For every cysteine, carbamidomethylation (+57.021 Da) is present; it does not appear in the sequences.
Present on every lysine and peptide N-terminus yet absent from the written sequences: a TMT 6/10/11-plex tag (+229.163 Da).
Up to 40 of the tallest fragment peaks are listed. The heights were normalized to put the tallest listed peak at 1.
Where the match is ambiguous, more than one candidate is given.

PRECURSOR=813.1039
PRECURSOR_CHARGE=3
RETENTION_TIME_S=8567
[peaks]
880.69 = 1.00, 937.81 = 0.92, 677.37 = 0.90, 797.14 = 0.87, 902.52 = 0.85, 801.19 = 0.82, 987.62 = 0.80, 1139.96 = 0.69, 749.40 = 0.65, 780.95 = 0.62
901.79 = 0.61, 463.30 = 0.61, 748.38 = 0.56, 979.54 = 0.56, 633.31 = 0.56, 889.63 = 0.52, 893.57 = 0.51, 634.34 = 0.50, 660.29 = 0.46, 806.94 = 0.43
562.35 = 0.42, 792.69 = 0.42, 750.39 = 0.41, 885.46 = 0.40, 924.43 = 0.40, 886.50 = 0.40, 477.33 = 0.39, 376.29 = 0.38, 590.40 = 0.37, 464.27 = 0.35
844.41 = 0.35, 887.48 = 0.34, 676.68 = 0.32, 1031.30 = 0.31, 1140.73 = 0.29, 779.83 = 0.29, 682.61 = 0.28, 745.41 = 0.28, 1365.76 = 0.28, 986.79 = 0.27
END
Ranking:
- DSLDGYVSTQGASLHSLTK | fairly confident, 90%
Modified residues: only the fixed ones
Elemental formula: C100[13C]8H175N25[15N]2O36
Precursor error: -0.1 ppm
Explained intensity: 23%
Bonds covered: 8 of 18
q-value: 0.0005
Source protein: Plasminogen (Plg, Q01177)
Position in protein: 20-38
Taxon: Rattus norvegicus
Observed mass: 2436.290 Da
Cleavage: one end was not made by the enzyme
Stretches of unproven order: D1-D4, G5-Y6, S8-G11, A12-H15
Matched peaks:
mz,ion
376.29,y1
477.33,y2
590.40,y3
677.37,y4
779.83,y13²⁺
889.63,y15²⁺
660.29,b4
979.54,b7
676.68,b11²⁺
924.43,b16²⁺

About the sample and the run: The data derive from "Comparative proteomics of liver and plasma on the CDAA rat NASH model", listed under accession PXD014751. Sampled organism(s): Rattus norvegicus. Recorded for this sample: strain: Han Wistar (RjHan:WI); time: 12 weeks on diet; diet: CDAA and CSAA animals mixed in one TMT plex. Digest: trypsin. How were the spectra acquired? On Orbitrap Fusion Lumos, using CID. MS2 resolution: low (0.5 m/z tolerance).